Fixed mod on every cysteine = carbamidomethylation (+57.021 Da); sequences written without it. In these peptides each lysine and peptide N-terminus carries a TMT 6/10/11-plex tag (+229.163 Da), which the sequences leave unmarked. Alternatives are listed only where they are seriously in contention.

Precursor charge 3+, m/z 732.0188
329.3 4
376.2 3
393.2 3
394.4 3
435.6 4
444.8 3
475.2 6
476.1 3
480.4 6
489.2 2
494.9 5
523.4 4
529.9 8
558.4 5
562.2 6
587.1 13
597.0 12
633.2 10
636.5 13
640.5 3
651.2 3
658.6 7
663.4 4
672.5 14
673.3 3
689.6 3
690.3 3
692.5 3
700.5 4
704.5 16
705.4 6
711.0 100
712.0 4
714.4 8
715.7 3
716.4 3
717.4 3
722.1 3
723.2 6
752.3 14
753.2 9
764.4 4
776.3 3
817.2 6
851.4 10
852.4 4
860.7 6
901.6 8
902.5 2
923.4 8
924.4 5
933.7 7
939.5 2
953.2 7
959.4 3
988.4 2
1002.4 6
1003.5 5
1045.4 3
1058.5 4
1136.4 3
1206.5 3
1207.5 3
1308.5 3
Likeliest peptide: VPM(+15.99)NTVDFGHVTEEW(+31.99)R (70%); or VP(+15.99)MNTVDFGHVTEEW(+31.99)R (15%)
These differ only in where the modification sits.
Protein's organism: Mus musculus; Observed mass: 2193.035 Da
Assignments (top candidate):
- b_1, 329.3
- y_2, 393.2
- y_8^2+, 523.4
- y_9^2+, 597.0
- y_4-H2O, 633.2
- y_4, 651.2
- b_10^2+, 672.5
- b_11^2+, 722.1
- y_5, 752.3
- y_5 13C, 753.2
- y_6, 851.4
- y_6 13C, 852.4
- b_14^2+, 901.6
- y_7, 988.4
- b_7, 1002.4
- y_8, 1045.4
- b_9, 1206.5
- b_9 13C, 1207.5

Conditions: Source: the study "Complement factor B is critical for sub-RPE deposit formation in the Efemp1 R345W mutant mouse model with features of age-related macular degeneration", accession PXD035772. The sample was obtained from Mus musculus. Digestion protease: trypsin. The peptide ions were fragmented by CID; the mass spectrometer was Orbitrap Fusion Lumos. Expect fragment mass errors of up to 0.5 m/z.